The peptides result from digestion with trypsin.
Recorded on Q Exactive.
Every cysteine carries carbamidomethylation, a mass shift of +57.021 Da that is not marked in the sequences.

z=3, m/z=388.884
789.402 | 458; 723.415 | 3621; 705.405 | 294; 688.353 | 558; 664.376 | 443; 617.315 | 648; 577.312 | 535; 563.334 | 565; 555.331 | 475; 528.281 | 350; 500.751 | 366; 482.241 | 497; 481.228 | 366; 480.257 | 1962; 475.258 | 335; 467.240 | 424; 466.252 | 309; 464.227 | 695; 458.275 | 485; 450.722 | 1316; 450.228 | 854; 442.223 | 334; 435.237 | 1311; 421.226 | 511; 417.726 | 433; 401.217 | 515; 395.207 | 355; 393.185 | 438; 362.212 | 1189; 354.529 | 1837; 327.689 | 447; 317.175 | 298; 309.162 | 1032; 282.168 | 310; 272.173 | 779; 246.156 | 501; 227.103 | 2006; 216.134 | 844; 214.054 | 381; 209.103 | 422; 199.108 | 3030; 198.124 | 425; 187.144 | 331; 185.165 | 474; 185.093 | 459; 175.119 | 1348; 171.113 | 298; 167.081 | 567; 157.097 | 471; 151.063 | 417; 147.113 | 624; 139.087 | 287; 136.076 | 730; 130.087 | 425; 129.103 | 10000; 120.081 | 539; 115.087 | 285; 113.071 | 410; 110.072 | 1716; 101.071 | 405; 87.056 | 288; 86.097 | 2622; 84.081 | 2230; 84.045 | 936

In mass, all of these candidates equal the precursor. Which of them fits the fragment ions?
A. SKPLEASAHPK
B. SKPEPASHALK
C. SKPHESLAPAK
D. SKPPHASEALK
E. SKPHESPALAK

B, which is SKPEPASHALK.

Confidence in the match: confident
Fragment ions:
- 129.103: y1-H2O
- 723.415: y7
- 199.108: b2-NH3
- 86.097: immonium L/I
- 84.081: immonium K-NH3
- 110.072: immonium H
- 362.212: y7++
- 84.045: immonium E-H2O
- 216.134: b2
- 464.227: internal-PASHA
- 147.113: y1
- 577.312: internal-PASHAL
- 157.097: b3++
- 417.726: y8-H2O++
- 198.124: b2-H2O
- 130.087: y1-NH3
- 475.258: y9++
- 466.252: y9-H2O++
- 317.175: y9+++
- 705.405: y7-H2O